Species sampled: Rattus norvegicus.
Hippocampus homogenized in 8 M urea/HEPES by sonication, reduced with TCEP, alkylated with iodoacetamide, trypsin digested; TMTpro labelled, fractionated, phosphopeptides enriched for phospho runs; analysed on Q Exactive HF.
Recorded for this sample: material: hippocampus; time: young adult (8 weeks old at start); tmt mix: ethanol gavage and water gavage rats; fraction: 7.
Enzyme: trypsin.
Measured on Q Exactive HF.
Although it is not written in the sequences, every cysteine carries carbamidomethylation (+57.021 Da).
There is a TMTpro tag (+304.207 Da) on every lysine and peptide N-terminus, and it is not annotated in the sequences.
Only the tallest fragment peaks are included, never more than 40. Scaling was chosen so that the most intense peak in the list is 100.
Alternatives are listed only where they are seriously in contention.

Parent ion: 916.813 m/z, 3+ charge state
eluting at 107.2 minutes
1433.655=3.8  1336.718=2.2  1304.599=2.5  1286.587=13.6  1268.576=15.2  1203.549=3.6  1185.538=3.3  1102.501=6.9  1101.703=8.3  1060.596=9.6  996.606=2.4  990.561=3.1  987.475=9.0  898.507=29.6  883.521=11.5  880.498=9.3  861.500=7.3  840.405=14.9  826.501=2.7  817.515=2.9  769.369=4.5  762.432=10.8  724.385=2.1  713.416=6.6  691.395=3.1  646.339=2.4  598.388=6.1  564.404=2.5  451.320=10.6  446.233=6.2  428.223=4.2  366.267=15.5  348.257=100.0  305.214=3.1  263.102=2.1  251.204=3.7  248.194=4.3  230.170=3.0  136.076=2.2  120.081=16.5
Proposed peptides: {"FSEDAFN(+0.98)STFISTIGIDFK": 0.60, "FSDDAFNTTFISTIGIDFK isolated at M+1": 0.20}
The evidence is split between these peptides.
Measured neutral mass: 2747.417 Da
Peak identities, taking the likeliest candidate: 120.081 F immonium, 305.214 tag ion, 451.320 y1, 598.388 y2, 713.416 y3, 826.501 y4, 883.521 y5, 996.606 y6, 1185.538 b8-H2O, 1203.549 b8, 1286.587 b9-H2O, 1304.599 b9, 1433.655 b10-H2O